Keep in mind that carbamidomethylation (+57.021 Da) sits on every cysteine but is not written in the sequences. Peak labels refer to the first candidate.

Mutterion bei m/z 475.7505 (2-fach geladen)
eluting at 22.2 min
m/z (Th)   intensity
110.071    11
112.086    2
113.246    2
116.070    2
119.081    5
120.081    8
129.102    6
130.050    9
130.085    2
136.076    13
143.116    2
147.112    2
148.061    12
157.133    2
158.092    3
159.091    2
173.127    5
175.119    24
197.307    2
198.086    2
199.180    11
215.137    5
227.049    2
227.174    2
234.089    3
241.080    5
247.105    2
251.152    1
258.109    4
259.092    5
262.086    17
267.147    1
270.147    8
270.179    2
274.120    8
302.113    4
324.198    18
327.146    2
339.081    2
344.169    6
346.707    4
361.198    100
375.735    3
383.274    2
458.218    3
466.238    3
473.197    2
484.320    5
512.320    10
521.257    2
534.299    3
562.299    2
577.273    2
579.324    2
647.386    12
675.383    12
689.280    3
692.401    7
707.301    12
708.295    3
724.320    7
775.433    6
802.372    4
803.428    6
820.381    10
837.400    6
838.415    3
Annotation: 148.061 (y1) | 724.320 (y5) | 837.400 (y6) | 227.174 (b2) | 383.274 (b3) | 512.320 (b4) | 675.383 (b5) | 803.428 (b6) | 130.050 (y1-18) | 258.109 (y2-18) | 259.092 (y2-17) | 707.301 (y5-17) | 820.381 (y6-17) | 199.180 (a2) | 484.320 (a4) | 647.386 (a5) | 577.273 (REYQ internal) | 112.086 (immonium R-17) | 136.076 (immonium Y)
Peptide: LLREYQE (50%); alternatively LIREYQE (50%)
These differ only by I and L, which have the same mass.
Observed mass: 949.486 Da

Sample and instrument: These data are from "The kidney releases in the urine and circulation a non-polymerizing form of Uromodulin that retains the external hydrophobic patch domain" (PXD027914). Species sampled: Homo sapiens. Recorded for this sample: material: urine; method: Orbitrap Exploris 480, FAIMS 3 compensation voltages, 180 min gradient. Protease used: trypsin. Fragmentation | HCD.